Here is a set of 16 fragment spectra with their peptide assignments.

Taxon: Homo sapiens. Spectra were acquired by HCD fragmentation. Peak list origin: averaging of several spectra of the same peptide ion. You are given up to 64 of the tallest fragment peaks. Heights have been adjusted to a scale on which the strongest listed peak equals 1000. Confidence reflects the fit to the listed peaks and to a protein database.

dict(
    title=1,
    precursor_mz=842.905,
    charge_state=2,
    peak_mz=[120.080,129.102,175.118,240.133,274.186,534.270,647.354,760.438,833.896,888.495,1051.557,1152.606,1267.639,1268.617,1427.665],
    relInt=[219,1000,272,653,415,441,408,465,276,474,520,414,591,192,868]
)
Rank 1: EKC(cam)DTYQLIMEVR
P(correct): 99%
Chemical formula: C71H117N19O24S2
Organism: Homo sapiens
Stretches of unproven order: E1-K2, M10-E11
Annotation:
175.118 → y1
240.133 → b2-H2O
274.186 → y2
534.270 → y4
647.354 → y5
760.438 → y6
833.896 → p-H2O++
888.495 → y7
1051.557 → y8
1152.606 → y9
1267.639 → y10
1427.665 → y11

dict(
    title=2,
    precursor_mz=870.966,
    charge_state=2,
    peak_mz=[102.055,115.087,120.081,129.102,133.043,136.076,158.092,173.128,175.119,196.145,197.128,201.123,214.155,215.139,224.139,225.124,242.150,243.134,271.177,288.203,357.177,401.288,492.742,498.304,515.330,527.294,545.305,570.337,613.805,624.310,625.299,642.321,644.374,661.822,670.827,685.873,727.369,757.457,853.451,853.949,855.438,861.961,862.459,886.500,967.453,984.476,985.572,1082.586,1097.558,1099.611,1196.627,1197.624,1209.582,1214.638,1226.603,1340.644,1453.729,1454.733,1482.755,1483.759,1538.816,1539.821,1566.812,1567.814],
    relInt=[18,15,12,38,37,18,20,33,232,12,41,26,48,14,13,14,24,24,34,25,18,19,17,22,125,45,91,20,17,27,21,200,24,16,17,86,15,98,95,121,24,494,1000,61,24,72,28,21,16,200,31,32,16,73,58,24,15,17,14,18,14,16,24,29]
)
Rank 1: QLERDNVELENLIR
P(correct): 99%
Chemical formula: C73H125N23O26
Stretches of unproven order: Q1-L2
Annotation:
102.055 → imm(E)
158.092 → y1-NH3
175.119 → y1
214.155 → a2
215.139 → int. LE-CO
224.139 → b2-H2O
225.124 → b2-NH3
242.150 → b2
243.134 → int. LE
271.177 → y2-NH3
288.203 → y2
357.177 → int. LEN
401.288 → y3
492.742 → b8++
498.304 → y4-NH3
515.330 → y4
527.294 → b4
613.805 → b10++
624.310 → b5-H2O
625.299 → b5-NH3
642.321 → b5
644.374 → y5
661.822 → b11-H2O++
670.827 → b11++
685.873 → y11++
727.369 → b12++
757.457 → y6
855.438 → b7
861.961 → p-H2O++
862.459 → p-NH3++
886.500 → y7
967.453 → b8-NH3
984.476 → b8
985.572 → y8
1082.586 → y9-NH3
1097.558 → b9
1099.611 → y9
1196.627 → y10-H2O
1197.624 → y10-H2O iso1
1209.582 → b10-NH3
1214.638 → y10
1226.603 → b10
1340.644 → b11
1453.729 → b12
1454.733 → b12 iso1
1482.755 → y12-NH3
1483.759 → y12-NH3 iso1
1538.816 → a13
1539.821 → a13 iso1
1566.812 → b13
1567.814 → b13 iso1

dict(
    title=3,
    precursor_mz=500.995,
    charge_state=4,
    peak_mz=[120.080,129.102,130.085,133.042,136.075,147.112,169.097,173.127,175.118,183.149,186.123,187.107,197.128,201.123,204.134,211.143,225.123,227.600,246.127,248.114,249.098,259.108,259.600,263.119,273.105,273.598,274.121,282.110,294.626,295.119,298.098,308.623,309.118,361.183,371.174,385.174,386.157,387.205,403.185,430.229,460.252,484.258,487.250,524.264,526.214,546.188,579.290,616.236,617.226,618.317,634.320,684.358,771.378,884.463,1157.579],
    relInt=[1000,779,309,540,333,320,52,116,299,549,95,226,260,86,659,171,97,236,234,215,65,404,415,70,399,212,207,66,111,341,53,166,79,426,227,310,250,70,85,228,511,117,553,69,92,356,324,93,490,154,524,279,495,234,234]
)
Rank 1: QHHC(cam)APLC(cam)LLHFGPEGK
P(correct): 99%
Chemical formula: C88H133N27O23S2
Organism: Homo sapiens
Stretches of unproven order: Q1-H3, P6-L7, C8-L9, P14-E15
Annotation:
120.080 → imm(F)
129.102 → y1-H2O
130.085 → y1-NH3
133.042 → imm(C(cam))
147.112 → y1
169.097 → int. AP
183.149 → int. PL-CO
186.123 → y2-H2O
187.107 → y2-NH3
204.134 → y2
211.143 → int. PL
246.127 → int. LC(cam)-CO
248.114 → b2-H2O
249.098 → b2-NH3
273.105 → b4-H2O++
273.598 → b4-NH3++
274.121 → int. LC(cam)
282.110 → b4++
298.098 → int. HC(cam)
308.623 → b5-H2O++
309.118 → b5-NH3++
371.174 → int. PLC(cam)
385.174 → b3-H2O
386.157 → b3-NH3
387.205 → int. LC(cam)L
403.185 → b3
430.229 → y4
484.258 → int. PLC(cam)L
487.250 → y5
524.264 → int. C(cam)LLH
546.188 → b4-NH3
579.290 → y10++
616.236 → b5-H2O
617.226 → b5-NH3
634.320 → y6
684.358 → y12++
771.378 → y7
884.463 → y8
1157.579 → y10

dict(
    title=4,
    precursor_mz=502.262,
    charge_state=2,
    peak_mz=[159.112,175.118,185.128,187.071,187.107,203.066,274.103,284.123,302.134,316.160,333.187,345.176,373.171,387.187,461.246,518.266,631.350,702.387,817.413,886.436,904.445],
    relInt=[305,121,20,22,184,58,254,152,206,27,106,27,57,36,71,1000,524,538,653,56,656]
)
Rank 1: VSDALGQGTR
P(correct): 99%
Chemical formula: C40H70N14O16
Stretches of unproven order: G8-T9
Annotation:
159.112 → a2
175.118 → y1
185.128 → int. AL
187.071 → int. DA
187.107 → b2
203.066 → int. SD
274.103 → int. SDA
284.123 → b3-H2O
302.134 → b3
316.160 → y3-NH3
333.187 → y3
345.176 → a4
373.171 → b4
387.187 → int. SDAL
461.246 → y4
518.266 → y5
631.350 → y6
702.387 → y7
817.413 → y8
886.436 → y9-H2O
904.445 → y9

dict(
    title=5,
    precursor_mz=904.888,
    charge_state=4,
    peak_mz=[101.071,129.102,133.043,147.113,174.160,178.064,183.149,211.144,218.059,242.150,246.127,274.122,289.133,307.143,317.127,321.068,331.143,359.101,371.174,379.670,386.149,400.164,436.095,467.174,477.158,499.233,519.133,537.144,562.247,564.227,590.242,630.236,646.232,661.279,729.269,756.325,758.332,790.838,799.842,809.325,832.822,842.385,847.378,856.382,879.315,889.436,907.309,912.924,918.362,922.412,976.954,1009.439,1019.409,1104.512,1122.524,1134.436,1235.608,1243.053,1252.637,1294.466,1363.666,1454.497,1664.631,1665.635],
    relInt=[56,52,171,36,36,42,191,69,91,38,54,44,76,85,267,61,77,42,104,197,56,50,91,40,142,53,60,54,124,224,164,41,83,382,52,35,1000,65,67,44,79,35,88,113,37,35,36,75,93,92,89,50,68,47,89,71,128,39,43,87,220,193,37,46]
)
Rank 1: C(cam)GVC(cam)LPSTC(cam)PHEISLLQPIC(cam)C(cam)DTC(cam)PPPC(cam)C(cam)K
P(correct): 99%
Chemical formula: C147H238N42O48S8
Organism: Homo sapiens
Stretches of unproven order: C1-G2, P6-P10, H11-I13, P18-I19
Annotation:
101.071 → imm(Q)
129.102 → y1-H2O
133.043 → a1
147.113 → y1
183.149 → int. LP-CO
211.144 → int. LP
218.059 → b2
242.150 → int. LQ
246.127 → int. C(cam)L-CO
274.122 → int. C(cam)L
289.133 → a3
307.143 → y2
317.127 → b3
321.068 → int. C(cam)C(cam)
331.143 → y5++
371.174 → int. C(cam)LP
379.670 → y6++
436.095 → int. C(cam)C(cam)D
467.174 → y3
477.158 → b4
499.233 → int. QPIC(cam)
537.144 → int. C(cam)C(cam)DT
562.247 → a5
564.227 → y4
590.242 → b5
646.232 → int. PIC(cam)C(cam)D
661.279 → y5
756.325 → b13++
758.332 → y6
790.838 → b14-H2O++
799.842 → b14++
832.822 → y13++
847.378 → b15-H2O++
856.382 → b15++
912.924 → b16++
918.362 → y7
976.954 → b17++
1019.409 → y8
1134.436 → y9
1243.053 → y20++
1294.466 → y10
1454.497 → y11
1664.631 → y13
1665.635 → y13 iso1

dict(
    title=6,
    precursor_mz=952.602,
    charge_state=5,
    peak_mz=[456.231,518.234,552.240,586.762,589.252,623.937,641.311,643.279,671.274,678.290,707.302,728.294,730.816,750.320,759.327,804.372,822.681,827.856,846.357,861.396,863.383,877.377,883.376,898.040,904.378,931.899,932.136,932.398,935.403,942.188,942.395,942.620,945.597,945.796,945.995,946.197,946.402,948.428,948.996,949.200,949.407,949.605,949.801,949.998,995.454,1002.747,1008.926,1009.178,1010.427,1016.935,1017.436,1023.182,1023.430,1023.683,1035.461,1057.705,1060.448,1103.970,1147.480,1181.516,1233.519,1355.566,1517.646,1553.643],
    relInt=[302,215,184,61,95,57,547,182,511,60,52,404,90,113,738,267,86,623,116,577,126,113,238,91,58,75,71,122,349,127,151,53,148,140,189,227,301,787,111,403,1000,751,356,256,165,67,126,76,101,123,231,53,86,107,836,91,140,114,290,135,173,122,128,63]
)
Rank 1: SSSSGQHGPGLGESSGFGHHESSSGQSSSYSQHGSGSGHSSGYGQHGSR
P(correct): 90%
Chemical formula: C190H276N68O78
Organism: Homo sapiens
Stretches of unproven order: S1-H7, P9-L11, G12-E13, G16-H19, H20-E21, S22-Q26, S31-Q32, S35-G38, G44-Q45, H46-R49
Annotation:
456.231 → y4
518.234 → y10++
552.240 → y17+++
586.762 → y11++
623.937 → y19+++
641.311 → y6
643.279 → a7
671.274 → b7
678.290 → b15++
707.302 → y21+++
728.294 → b8
730.816 → y15++
750.320 → y16-H2O++
759.327 → y16++
804.372 → y7
822.681 → b26+++
827.856 → y17++
861.396 → y8
877.377 → b19++
883.376 → y18-NH3++
935.403 → y19++
948.428 → y9
948.996 → p-H2O^5
949.200 → p-NH3^5
949.407 → p-NH3^5 iso1
949.605 → p-NH3^5 iso2
949.801 → p-NH3^5 iso3
995.454 → b11
1002.747 → y30+++
1010.427 → b21++
1016.935 → y20++
1017.436 → y20++ iso1
1035.461 → y10
1060.448 → y21++
1103.970 → y22++
1147.480 → y23++
1181.516 → b13
1233.519 → b26++
1517.646 → y16

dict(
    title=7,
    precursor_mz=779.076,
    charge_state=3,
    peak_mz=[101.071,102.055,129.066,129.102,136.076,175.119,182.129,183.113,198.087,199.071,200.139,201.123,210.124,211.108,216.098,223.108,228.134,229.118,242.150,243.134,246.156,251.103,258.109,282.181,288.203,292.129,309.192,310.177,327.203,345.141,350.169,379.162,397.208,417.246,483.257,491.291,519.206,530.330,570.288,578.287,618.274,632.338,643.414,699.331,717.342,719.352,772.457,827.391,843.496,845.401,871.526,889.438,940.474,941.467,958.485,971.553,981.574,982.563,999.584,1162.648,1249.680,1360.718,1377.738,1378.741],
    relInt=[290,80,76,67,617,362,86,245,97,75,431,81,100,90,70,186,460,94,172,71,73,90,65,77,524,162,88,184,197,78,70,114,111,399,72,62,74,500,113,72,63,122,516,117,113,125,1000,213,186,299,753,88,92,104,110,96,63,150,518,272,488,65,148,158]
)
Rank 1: QVVSSSEQLQSYQVEIIELR
P(correct): 99%
Chemical formula: C101H167N27O36
Stretches of unproven order: Q1-V2, S4-E7
Annotation:
101.071 → a1
102.055 → imm(E)
136.076 → imm(Y)
175.119 → y1
198.087 → int. QS-H2O
200.139 → a2
201.123 → int. VE-CO
210.124 → b2-H2O
211.108 → b2-NH3
216.098 → int. QS
223.108 → int. SY-CO
228.134 → b2
229.118 → int. VE
242.150 → int. QL
243.134 → int. EI
251.103 → int. SY
258.109 → int. EQ
288.203 → y2
292.129 → int. YQ
309.192 → b3-H2O
310.177 → b3-NH3
327.203 → b3
345.141 → int. SEQ
379.162 → int. QSY
397.208 → b4-NH3
417.246 → y3
483.257 → b5-H2O
491.291 → y8-H2O++
530.330 → y4
570.288 → b6-H2O
643.414 → y5
699.331 → b7-H2O
717.342 → b7
772.457 → y6
827.391 → b8-H2O
845.401 → b8
871.526 → y7
940.474 → b9-H2O
941.467 → b9-H2O iso1
958.485 → b9
981.574 → y8-H2O
982.563 → y8-NH3
999.584 → y8
1162.648 → y9
1249.680 → y10
1360.718 → y11-NH3
1377.738 → y11
1378.741 → y11 iso1

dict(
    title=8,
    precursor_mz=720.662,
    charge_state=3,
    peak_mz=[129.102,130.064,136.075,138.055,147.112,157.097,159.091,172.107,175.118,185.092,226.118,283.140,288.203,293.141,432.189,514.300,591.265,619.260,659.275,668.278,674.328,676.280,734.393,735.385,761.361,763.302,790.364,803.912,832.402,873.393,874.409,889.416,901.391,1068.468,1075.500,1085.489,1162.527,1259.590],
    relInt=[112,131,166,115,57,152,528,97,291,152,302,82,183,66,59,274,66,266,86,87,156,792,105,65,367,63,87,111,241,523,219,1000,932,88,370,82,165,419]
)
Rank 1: RSQSC(cam)GPQPSWGASC(cam)PELR
P(correct): 99%
Chemical formula: C88H138N30O30S2
Organism: Homo sapiens
Stretches of unproven order: R1-C5, P7-Q8, P16-E17
Annotation:
157.097 → int. PS-CO
159.091 → imm(W)
175.118 → y1
185.092 → int. PS
226.118 → int. PQ
283.140 → int. GPQ
288.203 → y2
514.300 → y4
591.265 → a5
619.260 → b5
674.328 → y5
676.280 → b6
761.361 → y6
832.402 → y7
873.393 → a8
874.409 → a8 iso1
889.416 → y8
901.391 → b8
1075.500 → y9
1085.489 → b10
1162.527 → y10
1259.590 → y11

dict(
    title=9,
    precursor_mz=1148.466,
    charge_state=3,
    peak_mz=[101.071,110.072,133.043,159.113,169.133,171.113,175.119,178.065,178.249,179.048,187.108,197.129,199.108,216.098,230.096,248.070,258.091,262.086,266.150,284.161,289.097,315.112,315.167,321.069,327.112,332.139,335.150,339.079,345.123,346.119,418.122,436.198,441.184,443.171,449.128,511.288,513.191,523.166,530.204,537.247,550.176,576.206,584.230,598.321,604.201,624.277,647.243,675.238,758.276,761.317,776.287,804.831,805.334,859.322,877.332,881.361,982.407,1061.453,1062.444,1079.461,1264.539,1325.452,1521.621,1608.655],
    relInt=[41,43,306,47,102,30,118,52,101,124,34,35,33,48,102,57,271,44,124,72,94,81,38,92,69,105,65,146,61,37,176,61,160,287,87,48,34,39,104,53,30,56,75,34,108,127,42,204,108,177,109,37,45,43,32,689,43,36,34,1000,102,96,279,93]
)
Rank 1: PC(cam)C(cam)WATTC(cam)C(cam)QPVSVQSPC(cam)GQPTPC(cam)STTC(cam)R
P(correct): 99%
Chemical formula: C136H215N43O48S7
Organism: Homo sapiens
Stretches of unproven order: P1-C2, C8-Q10, P11-Q15, P17-C18, G19-Q20, P23-C24
Annotation:
101.071 → imm(Q)
133.043 → imm(C(cam))
159.113 → int. VS-CO
169.133 → int. PV-CO
171.113 → int. PT-CO
175.119 → y1
187.108 → int. VS
197.129 → int. PV
199.108 → int. PT
216.098 → int. QS
230.096 → a2
248.070 → int. C(cam)S
258.091 → b2
262.086 → int. TC(cam)
266.150 → int. PVS-H2O
284.161 → int. PVS
289.097 → int. C(cam)Q
315.112 → int. PC(cam)G
315.167 → int. SVQ
321.069 → int. C(cam)C(cam)
327.112 → int. SPC(cam)-H2O
335.150 → y2
345.123 → int. SPC(cam)
346.119 → int. C(cam)GQ
418.122 → b3
436.198 → y3
441.184 → y7++
443.171 → int. PC(cam)GQ
449.128 → int. C(cam)C(cam)Q
511.288 → int. PVSVQ
523.166 → int. TTC(cam)C(cam)
537.247 → y4
550.176 → int. TC(cam)C(cam)Q
576.206 → a4
598.321 → int. PVSVQS
604.201 → b4
624.277 → y5
647.243 → a5
675.238 → b5
758.276 → b6-H2O
761.317 → y13++
776.287 → b6
804.831 → y14++
805.334 → y14++ iso1
859.322 → b7-H2O
877.332 → b7
881.361 → y7
982.407 → y8
1061.453 → y9-H2O
1062.444 → y9-NH3
1079.461 → y9
1264.539 → y11
1325.452 → b10

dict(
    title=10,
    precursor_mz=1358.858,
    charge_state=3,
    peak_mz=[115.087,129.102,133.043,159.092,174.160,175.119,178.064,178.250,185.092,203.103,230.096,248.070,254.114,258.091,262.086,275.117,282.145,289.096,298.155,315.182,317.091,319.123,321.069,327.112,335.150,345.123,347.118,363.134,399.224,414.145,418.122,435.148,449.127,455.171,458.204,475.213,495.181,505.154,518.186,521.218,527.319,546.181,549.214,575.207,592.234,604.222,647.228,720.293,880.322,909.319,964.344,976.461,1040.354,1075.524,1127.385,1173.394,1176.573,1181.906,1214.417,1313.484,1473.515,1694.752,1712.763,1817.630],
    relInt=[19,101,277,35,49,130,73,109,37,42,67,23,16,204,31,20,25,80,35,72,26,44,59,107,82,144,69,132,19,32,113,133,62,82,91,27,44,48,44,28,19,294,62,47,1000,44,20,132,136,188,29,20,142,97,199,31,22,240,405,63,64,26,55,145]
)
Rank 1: TTC(cam)WKPTTVTTC(cam)SSTPC(cam)C(cam)QPSC(cam)C(cam)VSSC(cam)C(cam)QPC(cam)C(cam)R
P(correct): 99%
Chemical formula: C156H252N50O58S10
Stretches of unproven order: K5-T8, T11-T15, P16-Q19, P20-C22
Annotation:
133.043 → imm(C(cam))
159.092 → imm(W)
175.119 → y1
185.092 → b2-H2O
203.103 → b2
230.096 → int. PC(cam)-CO
248.070 → int. C(cam)S
258.091 → int. PC(cam)
262.086 → int. TC(cam)
289.096 → int. C(cam)Q
315.182 → int. WK
319.123 → int. C(cam)W-CO
321.069 → int. C(cam)C(cam)
335.150 → y2
345.123 → b3-H2O
347.118 → int. C(cam)W
363.134 → b3
399.224 → int. PTTV
418.122 → int. PC(cam)C(cam)
449.127 → int. C(cam)C(cam)Q
475.213 → int. C(cam)WK
495.181 → y3
505.154 → int. PSC(cam)C(cam)
521.218 → a4
546.181 → int. PC(cam)C(cam)Q
549.214 → b4
575.207 → y4-NH3
592.234 → y4
604.222 → int. PSC(cam)C(cam)V
720.293 → y5
880.322 → y6
909.319 → y14++
964.344 → y15-H2O++
976.461 → b8
1040.354 → y7
1075.524 → b9
1127.385 → y8
1173.394 → y18-NH3++
1176.573 → b10
1181.906 → y18++
1214.417 → y9
1313.484 → y10
1473.515 → y11
1694.752 → b15-H2O
1712.763 → b15
1817.630 → y14

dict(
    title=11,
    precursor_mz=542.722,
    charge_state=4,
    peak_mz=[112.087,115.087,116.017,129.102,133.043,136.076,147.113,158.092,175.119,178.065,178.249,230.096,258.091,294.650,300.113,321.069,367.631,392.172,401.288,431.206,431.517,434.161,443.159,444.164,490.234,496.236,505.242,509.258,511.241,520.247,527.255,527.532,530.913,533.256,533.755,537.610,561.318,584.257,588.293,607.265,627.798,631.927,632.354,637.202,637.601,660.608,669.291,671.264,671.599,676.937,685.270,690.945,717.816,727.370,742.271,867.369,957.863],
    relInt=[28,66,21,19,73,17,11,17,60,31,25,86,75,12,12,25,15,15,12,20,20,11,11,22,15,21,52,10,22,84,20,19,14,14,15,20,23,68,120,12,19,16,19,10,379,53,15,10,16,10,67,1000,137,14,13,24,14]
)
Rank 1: PC(cam)C(cam)C(cam)RPC(cam)C(cam)C(cam)LRPVC(cam)GR
P(correct): 99%
Chemical formula: C81H138N32O24S7
Organism: Homo sapiens
Stretches of unproven order: C9-R11, P12-V13, C14-G15
Annotation:
112.087 → imm(R-NH3)
133.043 → imm(C(cam))
158.092 → y1-NH3
175.119 → y1
230.096 → a2
258.091 → b2
294.650 → y5++
321.069 → int. C(cam)C(cam)
367.631 → b5++
392.172 → y3
509.258 → y8++
527.532 → b11+++
530.913 → y12+++
584.257 → y13+++
588.293 → y5
637.202 → int. C(cam)C(cam)C(cam)R
637.601 → y14+++
669.291 → y10++
690.945 → y15+++
717.816 → y11++
727.370 → y6-NH3
867.369 → y13-NH3++

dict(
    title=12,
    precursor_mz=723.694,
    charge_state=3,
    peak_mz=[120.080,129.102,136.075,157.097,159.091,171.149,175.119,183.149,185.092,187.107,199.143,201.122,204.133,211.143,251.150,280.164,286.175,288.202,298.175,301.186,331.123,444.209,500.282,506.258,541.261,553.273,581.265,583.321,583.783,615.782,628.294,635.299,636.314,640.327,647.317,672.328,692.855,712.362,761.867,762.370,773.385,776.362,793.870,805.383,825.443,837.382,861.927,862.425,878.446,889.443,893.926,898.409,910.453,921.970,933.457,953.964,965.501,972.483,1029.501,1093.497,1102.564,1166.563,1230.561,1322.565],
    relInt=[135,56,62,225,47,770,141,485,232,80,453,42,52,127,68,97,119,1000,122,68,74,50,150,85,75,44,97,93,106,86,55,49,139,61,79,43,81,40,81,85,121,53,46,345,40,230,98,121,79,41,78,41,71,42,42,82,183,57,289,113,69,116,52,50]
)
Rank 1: VVSPISGADLHGM(ox)LEM(ox)PDLR
P(correct): 99%
Chemical formula: C92H153N25O31S2
Stretches of unproven order: G7-D9, G12-M13, P17-D18
Annotation:
157.097 → int. SP-CO
171.149 → a2
175.119 → y1
183.149 → int. PI-CO
185.092 → int. SP
187.107 → int. VS
199.143 → b2
201.122 → int. IS
211.143 → int. PI
251.150 → int. LH
280.164 → int. SPI-H2O
286.175 → b3
288.202 → y2
298.175 → int. SPI
331.123 → int. SGAD
500.282 → y4
541.261 → int. PISGAD
583.321 → y5-CH4SO
583.783 → y10-CH4SO++
615.782 → y10++
640.327 → y11-CH4SO++
647.317 → y5
672.328 → y11++
712.362 → y6-CH4SO
761.867 → y14-CH4SO++
762.370 → y14-CH4SO++ iso1
776.362 → y6
793.870 → y14++
805.383 → y15-CH4SO++
825.443 → y7-CH4SO
837.382 → y15++
861.927 → y16-CH4SO++
862.425 → y16-CH4SO++ iso1
889.443 → y7
893.926 → y16++
972.483 → y8-CH4SO
1029.501 → y9-CH4SO
1093.497 → y9
1166.563 → y10-CH4SO
1230.561 → y10

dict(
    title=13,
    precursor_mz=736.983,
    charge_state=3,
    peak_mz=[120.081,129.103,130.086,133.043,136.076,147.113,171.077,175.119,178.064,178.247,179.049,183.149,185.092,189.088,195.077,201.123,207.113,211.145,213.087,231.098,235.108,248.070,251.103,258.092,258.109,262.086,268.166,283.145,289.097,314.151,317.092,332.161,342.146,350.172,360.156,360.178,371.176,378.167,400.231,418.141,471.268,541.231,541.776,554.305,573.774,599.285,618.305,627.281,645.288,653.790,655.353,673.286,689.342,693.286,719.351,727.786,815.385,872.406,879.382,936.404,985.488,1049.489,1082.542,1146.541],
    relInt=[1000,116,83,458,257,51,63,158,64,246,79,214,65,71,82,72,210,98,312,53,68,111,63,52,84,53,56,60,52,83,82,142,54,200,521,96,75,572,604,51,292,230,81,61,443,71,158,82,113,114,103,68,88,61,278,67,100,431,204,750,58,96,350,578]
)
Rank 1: (ac)-TSFYSTSSC(cam)PLGC(cam)TM(ox)APGAR
P(correct): 99%
Chemical formula: C91H141N25O33S3
Organism: Homo sapiens
Stretches of unproven order: T1-S2, S5-S8, P17-A19
Annotation:
120.081 → imm(F)
133.043 → imm(C(cam))
136.076 → imm(Y)
171.077 → int. ST-H2O
175.119 → y1
183.149 → int. PL-CO
189.088 → int. ST
207.113 → int. SF-CO
211.145 → int. PL
213.087 → b2-H2O
231.098 → b2
235.108 → int. SF
248.070 → int. SC(cam)
251.103 → int. YS
258.092 → int. C(cam)P
262.086 → int. C(cam)T
268.166 → int. PLG
350.172 → a3
360.156 → b3-H2O
360.178 → y7++
371.176 → int. C(cam)PL
378.167 → b3
400.231 → y4
471.268 → y5
541.231 → b4
541.776 → y11-CH4SO++
554.305 → y6-CH4SO
573.774 → y11++
618.305 → y6
653.790 → y12++
655.353 → y7-CH4SO
719.351 → y7
815.385 → y8-CH4SO
872.406 → y9-CH4SO
879.382 → y8
936.404 → y9
985.488 → y10-CH4SO
1049.489 → y10
1082.542 → y11-CH4SO
1146.541 → y11

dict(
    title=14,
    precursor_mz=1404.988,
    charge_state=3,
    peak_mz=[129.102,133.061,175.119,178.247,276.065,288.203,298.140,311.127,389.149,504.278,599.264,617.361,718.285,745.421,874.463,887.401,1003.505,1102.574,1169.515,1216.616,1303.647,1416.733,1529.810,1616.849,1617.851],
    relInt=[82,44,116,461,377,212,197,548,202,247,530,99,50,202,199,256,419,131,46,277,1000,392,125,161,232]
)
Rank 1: DC(cam)LQNSLC(cam)EAEDRFGTELAQMQSLISNVEEQLSEIR
P(correct): 90%
Chemical formula: C173H282N50O66S3
Organism: Homo sapiens
Stretches of unproven order: D1-C2, Q4-S6, L7-Q20, M21-Q22, S33-E34
Annotation:
175.119 → y1
276.065 → b2
288.203 → y2
389.149 → b3
504.278 → y4
617.361 → y5
718.285 → b6
745.421 → y6
874.463 → y7
1003.505 → y8
1102.574 → y9
1169.515 → b20++
1216.616 → y10
1303.647 → y11
1416.733 → y12
1529.810 → y13
1616.849 → y14
1617.851 → y14 iso1

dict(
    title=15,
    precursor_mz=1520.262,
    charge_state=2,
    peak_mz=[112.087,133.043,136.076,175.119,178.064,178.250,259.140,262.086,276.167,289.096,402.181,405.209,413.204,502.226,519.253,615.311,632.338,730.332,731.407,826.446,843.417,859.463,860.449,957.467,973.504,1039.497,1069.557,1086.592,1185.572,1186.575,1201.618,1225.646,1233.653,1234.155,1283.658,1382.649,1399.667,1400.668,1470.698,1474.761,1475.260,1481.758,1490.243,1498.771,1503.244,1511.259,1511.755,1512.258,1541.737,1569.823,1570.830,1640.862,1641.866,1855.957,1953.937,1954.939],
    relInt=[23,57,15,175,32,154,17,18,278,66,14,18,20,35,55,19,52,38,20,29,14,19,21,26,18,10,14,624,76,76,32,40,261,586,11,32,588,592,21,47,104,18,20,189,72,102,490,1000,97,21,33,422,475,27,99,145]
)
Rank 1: C(cam)QLGDRLNVEVDAAPTVDLNQVLNETR
P(correct): 99%
Chemical formula: C126H211N39O46S
Organism: Homo sapiens
Stretches of unproven order: C1-Q2, G4-D5, V9-E10, V11-D12, P15-V17
Annotation:
112.087 → imm(R-NH3)
133.043 → a1
175.119 → y1
259.140 → y2-NH3
276.167 → y2
289.096 → b2
402.181 → b3
405.209 → y3
413.204 → int. PTVD
502.226 → y4-NH3
519.253 → y4
615.311 → y5-NH3
632.338 → y5
730.332 → b6
731.407 → y6
843.417 → b7
859.463 → y7
957.467 → b8
973.504 → y8
1039.497 → b9-NH3
1069.557 → y9-NH3
1086.592 → y9
1185.572 → b10
1186.575 → b10 iso1
1201.618 → y10
1233.653 → y22++
1234.155 → y22++ iso1
1283.658 → y11-NH3
1399.667 → b12
1400.668 → b12 iso1
1470.698 → b13
1481.758 → y13-NH3
1511.259 → p-H2O++
1511.755 → p-NH3++
1512.258 → p-NH3++ iso1
1541.737 → b14
1569.823 → y14
1570.830 → y14 iso1
1640.862 → y15
1641.866 → y15 iso1
1953.937 → b18
1954.939 → b18 iso1

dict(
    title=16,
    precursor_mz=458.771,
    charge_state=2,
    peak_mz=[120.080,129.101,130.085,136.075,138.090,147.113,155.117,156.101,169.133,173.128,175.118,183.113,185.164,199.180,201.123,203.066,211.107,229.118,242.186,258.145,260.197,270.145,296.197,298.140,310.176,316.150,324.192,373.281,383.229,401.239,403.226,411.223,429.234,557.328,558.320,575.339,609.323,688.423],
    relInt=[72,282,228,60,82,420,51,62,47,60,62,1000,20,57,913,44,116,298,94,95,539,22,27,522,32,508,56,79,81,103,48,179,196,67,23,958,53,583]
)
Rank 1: EVIDSIIK
P(correct): 99%
Chemical formula: C41H73N9O14
Organism: Homo sapiens
Stretches of unproven order: E1-V2, D4-S5
Annotation:
129.101 → y1-H2O
130.085 → y1-NH3
147.113 → y1
201.123 → a2
203.066 → int. DS
211.107 → b2-H2O
229.118 → b2
242.186 → y2-H2O
260.197 → y2
298.140 → int. IDS-H2O
316.150 → int. IDS
324.192 → b3-H2O
373.281 → y3
429.234 → int. IDSI
557.328 → y5-H2O
575.339 → y5
688.423 → y6